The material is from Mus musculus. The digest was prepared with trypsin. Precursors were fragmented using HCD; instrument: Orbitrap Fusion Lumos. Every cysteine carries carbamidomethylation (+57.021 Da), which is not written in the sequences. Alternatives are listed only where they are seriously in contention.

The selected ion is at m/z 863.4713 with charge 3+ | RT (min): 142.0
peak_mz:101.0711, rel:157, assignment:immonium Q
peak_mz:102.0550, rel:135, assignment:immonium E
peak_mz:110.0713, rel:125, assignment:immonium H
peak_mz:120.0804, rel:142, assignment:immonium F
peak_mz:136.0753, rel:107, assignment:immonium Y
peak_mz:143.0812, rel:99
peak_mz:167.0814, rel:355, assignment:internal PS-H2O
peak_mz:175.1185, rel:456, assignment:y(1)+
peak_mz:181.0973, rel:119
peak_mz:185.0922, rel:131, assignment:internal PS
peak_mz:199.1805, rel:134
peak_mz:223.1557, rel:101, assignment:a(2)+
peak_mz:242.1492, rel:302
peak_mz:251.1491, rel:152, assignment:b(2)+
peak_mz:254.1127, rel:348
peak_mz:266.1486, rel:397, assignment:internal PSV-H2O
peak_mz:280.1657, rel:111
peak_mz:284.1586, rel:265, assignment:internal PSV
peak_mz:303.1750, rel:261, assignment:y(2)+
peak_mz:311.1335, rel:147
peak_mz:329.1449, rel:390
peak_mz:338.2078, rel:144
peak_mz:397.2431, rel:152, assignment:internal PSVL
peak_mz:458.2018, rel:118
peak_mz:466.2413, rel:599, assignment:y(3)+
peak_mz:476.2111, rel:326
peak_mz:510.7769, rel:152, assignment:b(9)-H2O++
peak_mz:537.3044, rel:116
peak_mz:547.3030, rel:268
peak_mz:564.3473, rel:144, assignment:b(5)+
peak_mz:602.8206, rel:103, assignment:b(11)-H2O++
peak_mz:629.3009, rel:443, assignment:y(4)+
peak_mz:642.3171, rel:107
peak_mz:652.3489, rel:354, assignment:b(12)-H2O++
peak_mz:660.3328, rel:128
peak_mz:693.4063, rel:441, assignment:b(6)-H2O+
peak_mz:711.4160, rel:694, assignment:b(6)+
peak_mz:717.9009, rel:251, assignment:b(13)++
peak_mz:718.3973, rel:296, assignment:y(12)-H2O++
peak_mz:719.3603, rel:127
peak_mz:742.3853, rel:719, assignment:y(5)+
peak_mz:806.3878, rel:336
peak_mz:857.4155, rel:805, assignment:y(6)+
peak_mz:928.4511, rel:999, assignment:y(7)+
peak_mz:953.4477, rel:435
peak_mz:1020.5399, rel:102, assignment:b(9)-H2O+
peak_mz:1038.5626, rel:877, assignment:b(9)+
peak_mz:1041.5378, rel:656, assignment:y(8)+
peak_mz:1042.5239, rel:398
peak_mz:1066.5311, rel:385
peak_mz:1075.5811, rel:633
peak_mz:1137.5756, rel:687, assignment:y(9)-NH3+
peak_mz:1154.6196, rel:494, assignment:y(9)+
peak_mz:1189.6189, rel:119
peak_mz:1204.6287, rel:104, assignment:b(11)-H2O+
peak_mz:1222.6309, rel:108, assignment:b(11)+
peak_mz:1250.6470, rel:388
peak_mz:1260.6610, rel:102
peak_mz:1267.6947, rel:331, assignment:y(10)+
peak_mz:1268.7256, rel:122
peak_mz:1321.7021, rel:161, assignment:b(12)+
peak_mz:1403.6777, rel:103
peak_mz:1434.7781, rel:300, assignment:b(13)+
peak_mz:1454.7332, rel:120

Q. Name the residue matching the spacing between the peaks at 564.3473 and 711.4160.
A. Gap 147.0687: phenylalanine (F), residue mass 147.0684.

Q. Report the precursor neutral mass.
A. The calculation (m/z − 1.00728) × 3 returns 2587.392 Da.

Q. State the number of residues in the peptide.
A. 22 residues long.

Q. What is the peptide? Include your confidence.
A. {"HLVLTFPTEPSVLLLADLYYQR": 0.99}

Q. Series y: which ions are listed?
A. y1, y2, y3, y4, y5, y6, y7, y8, y9 and y10.